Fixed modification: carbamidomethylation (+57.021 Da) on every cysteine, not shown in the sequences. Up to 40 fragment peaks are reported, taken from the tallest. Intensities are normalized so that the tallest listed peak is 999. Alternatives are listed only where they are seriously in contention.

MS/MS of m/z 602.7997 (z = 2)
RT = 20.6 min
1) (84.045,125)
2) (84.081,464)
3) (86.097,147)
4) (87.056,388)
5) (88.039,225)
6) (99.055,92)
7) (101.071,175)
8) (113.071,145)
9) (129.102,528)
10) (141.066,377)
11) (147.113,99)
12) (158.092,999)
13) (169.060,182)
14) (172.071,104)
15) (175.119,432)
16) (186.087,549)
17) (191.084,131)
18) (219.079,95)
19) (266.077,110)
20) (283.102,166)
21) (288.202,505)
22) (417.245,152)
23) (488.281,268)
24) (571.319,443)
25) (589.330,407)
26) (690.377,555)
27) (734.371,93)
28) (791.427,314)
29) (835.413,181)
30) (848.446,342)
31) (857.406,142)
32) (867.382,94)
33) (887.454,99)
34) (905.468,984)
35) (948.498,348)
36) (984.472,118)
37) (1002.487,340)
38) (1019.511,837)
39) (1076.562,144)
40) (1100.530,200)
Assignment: NANGGTTTAELR
Estimated confidence: 99%
Theoretical neutral mass: 1203.5844 Da; Precursor error: +0.4 ppm; Backbone bonds with an ion: 10 of 11; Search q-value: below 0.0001; Neutral mass: 1203.585 Da; Stretches of unproven order: N1-A2
Assignments: E-H2O immonium 84.045, L/I immonium 86.097, a1 87.056, a2 158.092, b2-NH3 169.060, internal-NG 172.071, y1 175.119, b2 186.087, b3-NH3 283.102, y2 288.202, y3 417.245, y4 488.281, y5-H2O 571.319, y5 589.330, y6 690.377, y7 791.427, y8 848.446, y9-H2O 887.454, y9 905.468, y10-NH3 1002.487, y10 1019.511
Apparently also in the isolation window: KQLTSEETIR/2 at m/z 602.83, with y6 734.371, y7 835.413, y8 948.498, y9 1076.562

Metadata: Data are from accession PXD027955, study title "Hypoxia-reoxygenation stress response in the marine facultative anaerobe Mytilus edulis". The origin of the sample is Mytilus edulis. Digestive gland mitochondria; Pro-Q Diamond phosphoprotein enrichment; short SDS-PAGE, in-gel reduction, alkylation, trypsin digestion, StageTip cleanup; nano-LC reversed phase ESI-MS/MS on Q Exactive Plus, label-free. Conditions of this sample: material: digestive gland mitochondria; extract: phosphoprotein enrichment; treatment: normoxic control. The protease used was trypsin.